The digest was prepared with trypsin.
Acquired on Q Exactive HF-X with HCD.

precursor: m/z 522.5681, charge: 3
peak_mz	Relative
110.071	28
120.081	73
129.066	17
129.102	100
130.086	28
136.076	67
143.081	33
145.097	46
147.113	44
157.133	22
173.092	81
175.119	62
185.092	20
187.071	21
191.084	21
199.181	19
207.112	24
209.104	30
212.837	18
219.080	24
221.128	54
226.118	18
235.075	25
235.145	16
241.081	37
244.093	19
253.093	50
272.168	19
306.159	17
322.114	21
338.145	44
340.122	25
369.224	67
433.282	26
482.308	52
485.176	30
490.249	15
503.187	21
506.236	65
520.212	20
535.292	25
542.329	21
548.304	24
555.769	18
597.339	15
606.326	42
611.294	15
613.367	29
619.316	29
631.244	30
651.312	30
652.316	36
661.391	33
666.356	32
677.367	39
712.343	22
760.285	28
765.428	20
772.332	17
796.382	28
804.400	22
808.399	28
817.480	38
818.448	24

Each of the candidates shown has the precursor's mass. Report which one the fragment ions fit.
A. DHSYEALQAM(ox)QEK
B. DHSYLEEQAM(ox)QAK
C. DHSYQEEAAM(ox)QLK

C, which is DHSYQEEAAM(ox)QLK.

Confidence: near certain
Fragment matches:
129.102  y1-H2O
136.076  imm. Y
253.093  b2
147.113  y1
606.326  y5
677.367  y6
485.176  b4-H2O
631.244  b5
613.367  y6-CH4SO
110.071  imm. H
760.285  b6
130.086  y1-NH3
340.122  b3
535.292  y4
503.187  b4
322.114  b3-H2O
542.329  y5-CH4SO